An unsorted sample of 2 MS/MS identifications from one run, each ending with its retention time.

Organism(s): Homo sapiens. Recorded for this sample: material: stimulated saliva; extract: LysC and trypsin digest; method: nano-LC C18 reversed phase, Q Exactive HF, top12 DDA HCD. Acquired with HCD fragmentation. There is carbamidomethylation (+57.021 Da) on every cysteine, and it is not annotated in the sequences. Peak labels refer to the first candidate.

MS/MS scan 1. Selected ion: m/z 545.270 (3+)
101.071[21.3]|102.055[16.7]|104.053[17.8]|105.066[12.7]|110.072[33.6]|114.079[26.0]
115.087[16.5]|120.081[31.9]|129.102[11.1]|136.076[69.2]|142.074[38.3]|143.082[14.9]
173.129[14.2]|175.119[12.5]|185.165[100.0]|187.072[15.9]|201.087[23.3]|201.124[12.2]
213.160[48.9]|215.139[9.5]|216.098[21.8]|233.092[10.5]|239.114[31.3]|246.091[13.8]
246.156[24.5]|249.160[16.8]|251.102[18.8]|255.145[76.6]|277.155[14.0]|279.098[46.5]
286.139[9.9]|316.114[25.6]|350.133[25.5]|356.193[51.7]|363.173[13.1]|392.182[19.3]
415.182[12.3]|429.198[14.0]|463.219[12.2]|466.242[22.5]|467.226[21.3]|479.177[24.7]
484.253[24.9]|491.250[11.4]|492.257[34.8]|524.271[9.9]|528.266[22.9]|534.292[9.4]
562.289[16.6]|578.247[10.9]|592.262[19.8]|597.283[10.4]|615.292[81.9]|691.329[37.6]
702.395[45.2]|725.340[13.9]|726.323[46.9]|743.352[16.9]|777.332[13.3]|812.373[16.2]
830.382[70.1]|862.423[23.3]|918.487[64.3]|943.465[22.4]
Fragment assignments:
ion	m/z
y2+	255.15
y3+	356.19
y4+	484.25
y5+	615.29
y6+	743.35
y7+	830.38
y8+	943.47
b2+	213.16
b4+	491.25
b5+	562.29
b6+	691.33
y4-H2O+	466.24
y4-NH3+	467.23
y5-H2O+	597.28
y6-H2O+	725.34
y6-NH3+	726.32
y6-H2O++	363.17
y7-H2O+	812.37
a2+	185.17
a5+	534.29
LS-CO internal	173.13
DA internal	187.07
AE internal	201.09
LS internal	201.12
SQ internal	216.10
TH internal	239.11
LY-CO internal	249.16
YD-CO internal	251.10
LY internal	277.16
YD internal	279.10
DAE internal	316.11
YDA internal	350.13
LYD internal	392.18
DAEL internal	429.20
LYDA internal	463.22
YDAE internal	479.18
Imm-Q	101.07
Imm-E	102.06
Imm-M	104.05
Imm-H	110.07
Imm-Y	136.08
Best match: VLYDAELSQMQTHV (confidence 0.99)
Retention time: 119.2 min

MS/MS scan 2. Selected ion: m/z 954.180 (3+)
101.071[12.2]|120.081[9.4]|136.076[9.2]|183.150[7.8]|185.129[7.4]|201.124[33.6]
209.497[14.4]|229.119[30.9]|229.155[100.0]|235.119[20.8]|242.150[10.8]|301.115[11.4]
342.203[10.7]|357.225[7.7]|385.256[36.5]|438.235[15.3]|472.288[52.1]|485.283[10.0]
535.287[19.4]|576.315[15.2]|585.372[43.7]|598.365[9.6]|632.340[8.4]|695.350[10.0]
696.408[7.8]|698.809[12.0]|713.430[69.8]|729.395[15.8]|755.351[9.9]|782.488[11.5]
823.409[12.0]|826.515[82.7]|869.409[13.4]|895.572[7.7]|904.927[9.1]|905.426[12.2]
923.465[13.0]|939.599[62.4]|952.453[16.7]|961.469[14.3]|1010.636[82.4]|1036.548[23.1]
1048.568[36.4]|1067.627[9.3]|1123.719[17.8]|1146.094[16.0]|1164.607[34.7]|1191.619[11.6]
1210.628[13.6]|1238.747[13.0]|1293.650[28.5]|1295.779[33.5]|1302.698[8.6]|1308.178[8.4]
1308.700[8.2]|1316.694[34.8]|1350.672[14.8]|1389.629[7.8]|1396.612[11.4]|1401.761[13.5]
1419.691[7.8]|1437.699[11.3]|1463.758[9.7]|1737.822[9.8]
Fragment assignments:
ion	m/z
y2+	229.16
y3+	385.26
y4+	472.29
y5+	585.37
y6+	713.43
y7+	826.52
y8+	939.60
y9+	1010.64
y10+	1123.72
y11+	1238.75
y12+	1295.78
b2+	229.12
b3+	342.20
b5+	576.32
b8+	923.47
b9+	1036.55
b10+	1164.61
b11+	1293.65
b12+	1350.67
b13+	1437.70
b16+	1737.82
b16++	869.41
b18++	961.47
b24++	1316.69
y6-NH3+	696.41
b13-H2O+	1419.69
b24-NH3++	1308.18
a2+	201.12
IA internal	185.13
PH internal	235.12
LQ internal	242.15
QGD internal	301.12
LSR internal	357.23
QLSR internal	485.28
PHPSYL internal	695.35
Imm-Q	101.07
Imm-Y	136.08
Best match: DIIPHPSYLQEGSQGDIALLQLSRPI (confidence 0.99)
Retention time: 141.7 min